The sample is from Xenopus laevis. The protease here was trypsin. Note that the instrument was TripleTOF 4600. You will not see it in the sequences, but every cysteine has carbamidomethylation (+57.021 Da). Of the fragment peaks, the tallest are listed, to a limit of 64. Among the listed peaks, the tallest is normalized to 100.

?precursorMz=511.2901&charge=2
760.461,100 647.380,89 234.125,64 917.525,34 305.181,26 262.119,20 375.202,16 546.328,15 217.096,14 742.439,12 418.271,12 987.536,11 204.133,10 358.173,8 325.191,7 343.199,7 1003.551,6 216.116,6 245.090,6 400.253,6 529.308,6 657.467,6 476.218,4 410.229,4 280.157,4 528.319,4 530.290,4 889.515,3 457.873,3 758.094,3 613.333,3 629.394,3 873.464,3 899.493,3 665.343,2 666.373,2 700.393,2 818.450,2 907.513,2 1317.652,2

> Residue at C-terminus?
Lysine, symbol K.

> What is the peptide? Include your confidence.
NFLTQLTGK
Match confidence: near certain

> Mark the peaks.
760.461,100 [y7] 647.380,89 [y6] 234.125,64 [a2] 917.525,34 [?] 305.181,26 [y3] 262.119,20 [b2] 375.202,16 [b3] 546.328,15 [y5] 217.096,14 [?] 742.439,12 [y7-H2O] 418.271,12 [y4] 987.536,11 [?] 204.133,10 [y2] 358.173,8 [b3-NH3] 325.191,7 [?] 343.199,7 [int(LTQ)] 1003.551,6 [?] 216.116,6 [?] 245.090,6 [b2-NH3] 400.253,6 [y4-H2O] 529.308,6 [y5-NH3] 657.467,6 [?] 476.218,4 [?] 410.229,4 [?] 280.157,4 [?] 528.319,4 [y5-H2O] 530.290,4 [?] 889.515,3 [y8-H2O] 457.873,3 [?] 758.094,3 [?] 613.333,3 [?] 629.394,3 [?] 873.464,3 [?] 899.493,3 [?] 665.343,2 [?] 666.373,2 [?] 700.393,2 [?] 818.450,2 [b7] 907.513,2 [y8] 1317.652,2 [?]

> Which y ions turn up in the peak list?
y2, y3, y4, y5, y6, y7 and y8.

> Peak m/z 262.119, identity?
The identity of the m/z 262.119 peak is b2: the first 2 residues (NF), charge 1+.